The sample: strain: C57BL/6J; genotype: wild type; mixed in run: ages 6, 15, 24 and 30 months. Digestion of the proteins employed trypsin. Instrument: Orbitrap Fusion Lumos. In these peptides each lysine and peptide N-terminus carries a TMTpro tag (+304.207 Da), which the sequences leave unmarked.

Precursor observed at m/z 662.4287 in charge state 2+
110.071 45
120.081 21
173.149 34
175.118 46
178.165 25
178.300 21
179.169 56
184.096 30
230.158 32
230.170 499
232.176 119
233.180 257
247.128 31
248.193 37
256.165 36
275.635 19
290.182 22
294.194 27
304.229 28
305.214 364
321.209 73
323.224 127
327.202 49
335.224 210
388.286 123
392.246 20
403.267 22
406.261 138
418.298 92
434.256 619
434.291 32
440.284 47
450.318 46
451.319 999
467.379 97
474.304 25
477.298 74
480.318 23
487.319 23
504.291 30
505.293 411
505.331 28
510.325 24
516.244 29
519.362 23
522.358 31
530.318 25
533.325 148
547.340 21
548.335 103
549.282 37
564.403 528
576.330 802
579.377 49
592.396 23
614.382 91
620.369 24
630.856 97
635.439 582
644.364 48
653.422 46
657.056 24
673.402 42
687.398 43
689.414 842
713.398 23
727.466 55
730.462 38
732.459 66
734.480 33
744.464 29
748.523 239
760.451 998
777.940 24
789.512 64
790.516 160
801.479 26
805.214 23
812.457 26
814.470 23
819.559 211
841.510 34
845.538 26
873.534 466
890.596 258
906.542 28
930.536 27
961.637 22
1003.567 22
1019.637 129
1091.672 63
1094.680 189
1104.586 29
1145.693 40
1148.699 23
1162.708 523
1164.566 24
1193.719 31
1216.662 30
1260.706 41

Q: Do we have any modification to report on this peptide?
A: Modifications to report: none.

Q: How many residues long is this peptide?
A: 7 residues long.

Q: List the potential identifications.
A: EAALALK (near certain, 99%)

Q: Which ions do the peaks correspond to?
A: 451.319 -> y1, 760.451 -> b5, 689.414 -> b4, 576.330 -> b3, 434.256 -> b1, 635.439 -> y3, 564.403 -> y2, 873.534 -> b6, 505.293 -> b2, 305.214 -> tag ion, 890.596 -> y6, 748.523 -> y4, 819.559 -> y5, 406.261 -> a1, 548.335 -> a3, 477.298 -> a2, 732.459 -> a5, 327.202 -> internal AALA, 653.422 -> precursor-H2O^2, 256.165 -> internal AAL, 434.291 -> y1-NH3, 845.538 -> a6

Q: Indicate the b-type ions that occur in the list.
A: b1, b2, b3, b4, b5 and b6.

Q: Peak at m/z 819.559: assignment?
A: The ion observed at m/z 819.559 is y5. It represents the last 5 residues (ALALK), charge 1+.

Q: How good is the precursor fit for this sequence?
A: The error is +0.7 ppm relative to the theoretical m/z of 662.4282.

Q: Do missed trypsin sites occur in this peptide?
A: Zero missed sites.